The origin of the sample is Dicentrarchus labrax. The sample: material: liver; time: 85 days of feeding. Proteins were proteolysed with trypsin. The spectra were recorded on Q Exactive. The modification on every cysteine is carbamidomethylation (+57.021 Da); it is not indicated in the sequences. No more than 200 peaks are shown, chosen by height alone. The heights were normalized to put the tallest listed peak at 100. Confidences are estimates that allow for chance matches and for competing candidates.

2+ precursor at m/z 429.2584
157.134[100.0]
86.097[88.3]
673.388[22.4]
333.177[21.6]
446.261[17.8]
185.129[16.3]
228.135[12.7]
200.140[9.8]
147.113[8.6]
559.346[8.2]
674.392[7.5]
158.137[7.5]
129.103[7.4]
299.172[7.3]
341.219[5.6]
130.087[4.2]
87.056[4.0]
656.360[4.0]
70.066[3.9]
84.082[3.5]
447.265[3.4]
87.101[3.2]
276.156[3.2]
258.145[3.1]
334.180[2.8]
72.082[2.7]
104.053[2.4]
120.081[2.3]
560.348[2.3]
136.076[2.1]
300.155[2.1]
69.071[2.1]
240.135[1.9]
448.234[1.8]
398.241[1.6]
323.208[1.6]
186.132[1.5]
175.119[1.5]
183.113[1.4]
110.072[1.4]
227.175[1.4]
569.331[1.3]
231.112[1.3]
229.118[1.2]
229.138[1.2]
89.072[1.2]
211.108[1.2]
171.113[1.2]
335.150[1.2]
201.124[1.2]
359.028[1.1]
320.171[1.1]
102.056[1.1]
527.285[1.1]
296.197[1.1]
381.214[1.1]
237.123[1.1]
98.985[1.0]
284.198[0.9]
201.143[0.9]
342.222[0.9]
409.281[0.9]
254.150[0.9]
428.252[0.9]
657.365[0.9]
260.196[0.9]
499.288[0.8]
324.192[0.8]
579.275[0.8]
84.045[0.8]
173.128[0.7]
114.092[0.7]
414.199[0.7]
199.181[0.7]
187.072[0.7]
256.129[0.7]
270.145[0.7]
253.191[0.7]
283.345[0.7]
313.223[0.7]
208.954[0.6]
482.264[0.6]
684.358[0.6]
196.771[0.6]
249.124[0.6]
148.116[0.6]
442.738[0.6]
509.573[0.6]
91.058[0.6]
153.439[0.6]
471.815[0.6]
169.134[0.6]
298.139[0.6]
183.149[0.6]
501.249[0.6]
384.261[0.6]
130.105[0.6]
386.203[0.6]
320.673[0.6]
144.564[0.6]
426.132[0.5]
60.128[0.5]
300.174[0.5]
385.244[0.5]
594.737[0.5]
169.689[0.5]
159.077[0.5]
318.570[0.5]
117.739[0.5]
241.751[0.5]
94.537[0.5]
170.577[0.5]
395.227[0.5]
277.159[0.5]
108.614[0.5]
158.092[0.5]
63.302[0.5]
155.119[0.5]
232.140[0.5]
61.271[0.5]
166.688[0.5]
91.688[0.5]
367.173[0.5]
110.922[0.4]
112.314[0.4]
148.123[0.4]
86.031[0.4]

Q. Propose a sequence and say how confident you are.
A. AINLLGEK
Probability: 99%

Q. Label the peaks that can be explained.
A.
147.113: y1
276.156: y2
333.177: y3
446.261: y4
559.346: y5
673.388: y6
185.129: b2
299.172: b3
129.103: y1-H2O
130.087: y1-NH3
258.145: y2-H2O
428.252: y4-H2O
656.360: y6-NH3
395.227: b4-NH3
157.134: a2
159.077: internal GE-CO
171.113: internal LG
187.072: internal GE
199.181: internal LL-CO
200.140: internal IN-CO
227.175: internal LL
228.135: internal IN
284.198: internal LLG
300.155: internal LGE
341.219: internal INL
398.241: internal NLLG
84.045: imm. E-H2O
84.082: imm. K-NH3
86.097: imm. L/I
87.056: imm. N
102.056: imm. E
87.101: imm. L/I isotope
130.105: y1-H2O isotope
148.116: y1 isotope
158.137: a2 isotope
186.132: b2 isotope
201.143: internal IN-CO isotope
229.138: internal IN isotope
277.159: y2 isotope
300.174: b3 isotope
334.180: y3 isotope
342.222: internal INL isotope
447.265: y4 isotope
560.348: y5 isotope
657.365: y6-NH3 isotope
674.392: y6 isotope

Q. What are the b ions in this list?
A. b2 and b3.

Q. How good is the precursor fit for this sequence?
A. Compared with the calculated m/z (429.2582), the error amounts to +0.5 ppm.

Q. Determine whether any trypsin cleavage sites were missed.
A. It has none.

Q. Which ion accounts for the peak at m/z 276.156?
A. m/z 276.156 is assigned as y2, that is, the last 2 residues (EK), charge 1+.